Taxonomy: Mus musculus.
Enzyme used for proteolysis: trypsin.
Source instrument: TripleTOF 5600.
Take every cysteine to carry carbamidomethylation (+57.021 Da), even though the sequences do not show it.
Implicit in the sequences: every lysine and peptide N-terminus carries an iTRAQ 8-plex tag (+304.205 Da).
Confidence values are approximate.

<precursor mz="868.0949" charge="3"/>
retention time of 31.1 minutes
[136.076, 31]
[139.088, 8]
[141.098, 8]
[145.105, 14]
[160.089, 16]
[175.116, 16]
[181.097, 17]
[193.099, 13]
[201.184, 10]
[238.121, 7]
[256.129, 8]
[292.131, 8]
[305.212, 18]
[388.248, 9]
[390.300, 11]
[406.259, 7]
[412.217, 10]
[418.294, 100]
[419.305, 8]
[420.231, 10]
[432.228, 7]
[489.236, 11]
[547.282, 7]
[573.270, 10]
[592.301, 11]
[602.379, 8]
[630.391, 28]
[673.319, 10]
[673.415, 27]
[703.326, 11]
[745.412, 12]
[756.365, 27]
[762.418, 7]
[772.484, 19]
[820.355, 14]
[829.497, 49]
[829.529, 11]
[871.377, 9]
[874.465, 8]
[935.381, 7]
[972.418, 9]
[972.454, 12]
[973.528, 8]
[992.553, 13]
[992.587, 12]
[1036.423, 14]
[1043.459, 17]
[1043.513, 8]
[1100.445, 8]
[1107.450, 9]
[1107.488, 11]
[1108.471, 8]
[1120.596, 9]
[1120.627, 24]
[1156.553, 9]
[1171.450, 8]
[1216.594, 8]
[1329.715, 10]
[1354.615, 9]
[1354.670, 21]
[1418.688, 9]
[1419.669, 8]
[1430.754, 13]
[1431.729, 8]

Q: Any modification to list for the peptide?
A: Yes, it has oxidation on M15 and oxidation on M18.

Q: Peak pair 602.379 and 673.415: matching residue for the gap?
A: A gap of 71.036 fits alanine (A), residue mass 71.037.

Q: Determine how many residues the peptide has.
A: 21 amino acid residues.

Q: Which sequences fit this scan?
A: IPSAVGYQPTLATDM[Oxidation]GTM[Oxidation]QER [99%]

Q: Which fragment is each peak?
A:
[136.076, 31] immonium Y
[139.088, 8] unknown
[141.098, 8] unknown
[145.105, 14] unknown
[160.089, 16] unknown
[175.116, 16] y1+
[181.097, 17] unknown
[193.099, 13] unknown
[201.184, 10] unknown
[238.121, 7] unknown
[256.129, 8] internal PSA
[292.131, 8] unknown
[305.212, 18] whole tag
[388.248, 9] unknown
[390.300, 11] a1+
[406.259, 7] unknown
[412.217, 10] internal PSAVG
[418.294, 100] b1+
[419.305, 8] unknown
[420.231, 10] unknown
[432.228, 7] y3+
[489.236, 11] unknown
[547.282, 7] unknown
[573.270, 10] unknown
[592.301, 11] unknown
[602.379, 8] b3+
[630.391, 28] unknown
[673.319, 10] y6-CH4SO+
[673.415, 27] b4+
[703.326, 11] unknown
[745.412, 12] unknown
[756.365, 27] unknown
[762.418, 7] unknown
[772.484, 19] b5+
[820.355, 14] y7-CH4SO+
[829.497, 49] b6+
[829.529, 11] unknown
[871.377, 9] unknown
[874.465, 8] unknown
[935.381, 7] y8-CH4SO+
[972.418, 9] unknown
[972.454, 12] unknown
[973.528, 8] unknown
[992.553, 13] unknown
[992.587, 12] b7+
[1036.423, 14] unknown
[1043.459, 17] unknown
[1043.513, 8] unknown
[1100.445, 8] y9+
[1107.450, 9] unknown
[1107.488, 11] unknown
[1108.471, 8] unknown
[1120.596, 9] unknown
[1120.627, 24] b8+
[1156.553, 9] unknown
[1171.450, 8] y10+
[1216.594, 8] unknown
[1329.715, 10] unknown
[1354.615, 9] unknown
[1354.670, 21] unknown
[1418.688, 9] unknown
[1419.669, 8] unknown
[1430.754, 13] unknown
[1431.729, 8] unknown